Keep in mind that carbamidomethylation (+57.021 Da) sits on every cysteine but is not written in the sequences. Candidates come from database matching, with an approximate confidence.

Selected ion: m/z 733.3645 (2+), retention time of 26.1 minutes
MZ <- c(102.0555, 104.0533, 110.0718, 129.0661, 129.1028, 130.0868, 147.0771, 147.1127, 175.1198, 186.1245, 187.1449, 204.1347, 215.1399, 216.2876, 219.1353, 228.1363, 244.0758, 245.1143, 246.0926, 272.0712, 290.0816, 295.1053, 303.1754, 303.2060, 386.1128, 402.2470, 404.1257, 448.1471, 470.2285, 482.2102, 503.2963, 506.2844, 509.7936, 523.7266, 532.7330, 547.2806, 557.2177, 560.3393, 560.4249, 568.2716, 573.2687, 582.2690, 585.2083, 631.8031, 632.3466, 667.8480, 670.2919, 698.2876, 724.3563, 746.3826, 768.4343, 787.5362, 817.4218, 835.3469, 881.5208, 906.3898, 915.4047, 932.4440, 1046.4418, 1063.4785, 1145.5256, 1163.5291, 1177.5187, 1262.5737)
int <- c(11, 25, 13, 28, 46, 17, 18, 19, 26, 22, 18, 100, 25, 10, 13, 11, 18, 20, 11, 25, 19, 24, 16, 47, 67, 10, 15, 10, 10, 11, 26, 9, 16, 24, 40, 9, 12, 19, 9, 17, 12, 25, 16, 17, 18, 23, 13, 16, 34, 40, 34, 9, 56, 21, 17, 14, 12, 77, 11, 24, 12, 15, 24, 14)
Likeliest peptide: MSGGDHIHAGTVVGK - high
Modified residues: none
Elemental formula: C61H100N20O20S
Calculated mass: 1464.7143 Da
Error: +0.1 ppm
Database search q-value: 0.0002
Protein match: Ribulose bisphosphate carboxylase large chain (rbcL, P06292)
Position in protein: 320-334
Protein's organism: Marchantia polymorpha
Neutral mass: 1464.714 Da
Residues the ladder does not order: S2-D5
Fragment annotation:
104.0533: M immonium
110.0718: H immonium
129.0661: internal AG
129.1028: y1-H2O
130.0868: y1-NH3
147.1127: y1
186.1245: y2-H2O
204.1347: y2
303.2060: y3
448.1471: b5
482.2102: b10^2
509.7936: y10^2
523.7266: b11-H2O^2
532.7330: b11^2
557.2177: a6
560.3393: y6
573.2687: b12-H2O^2
582.2690: b12^2
585.2083: b6
631.8031: b13^2
667.8480: y14^2
698.2876: b7
724.3563: precursor-H2O^2
768.4343: y8
835.3469: b8
881.5208: y9
906.3898: b9
1046.4418: b11-H2O
1145.5256: b12-H2O
1163.5291: b12
Apparently also in the isolation window: ECNMDANETVQR (2+, m/z 733.80): y1 175.1198, b2 290.0816, y2 303.1754, y3 402.2470, b3 404.1257, y4 503.2963, y6 746.3826, y7 817.4218, y8 932.4440, y9 1063.4785

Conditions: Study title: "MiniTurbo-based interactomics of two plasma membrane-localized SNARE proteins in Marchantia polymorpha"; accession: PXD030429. Source organism: Marchantia polymorpha. Proteolysis: trypsin. MS instrument: Q Exactive | fragmentation: HCD.